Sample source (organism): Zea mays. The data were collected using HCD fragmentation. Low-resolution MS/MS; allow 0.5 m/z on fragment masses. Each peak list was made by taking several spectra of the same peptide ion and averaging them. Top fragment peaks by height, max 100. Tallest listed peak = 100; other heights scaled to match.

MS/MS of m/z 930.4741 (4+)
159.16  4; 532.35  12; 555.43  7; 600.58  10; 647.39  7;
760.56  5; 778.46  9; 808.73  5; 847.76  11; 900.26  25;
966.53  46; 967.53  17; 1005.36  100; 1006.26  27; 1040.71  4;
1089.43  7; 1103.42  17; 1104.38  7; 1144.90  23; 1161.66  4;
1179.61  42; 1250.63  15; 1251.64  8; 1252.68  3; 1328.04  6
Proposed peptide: RLGIDEELVELLGHHSPIPVTYAGGVSTMDDLER, 90%
Mods: none | Theoretical neutral mass: 3717.8672 Da | Explained intensity: 82% | Backbone bonds with an ion: 11 of 33 | Residues the ladder does not order: R1-D5, E6-S16, P17-I18, P19-V20, T21-Y22, S27-T28, D31-R34
Ion assignments: y4 532.35 | y5 647.39 | y6 778.46 | y8 966.53 | y11 1179.61 | y12 1250.63 | b5 555.43 | b16++ 900.26 | b18++ 1005.36 | b20++ 1103.42 | b25++ 1328.04 | b23+++ or b15-H2O++ 847.76 | b21-H2O++ or y32-H2O+++ 1144.90 | y8 M+1 967.53 | y12 M+1 1251.64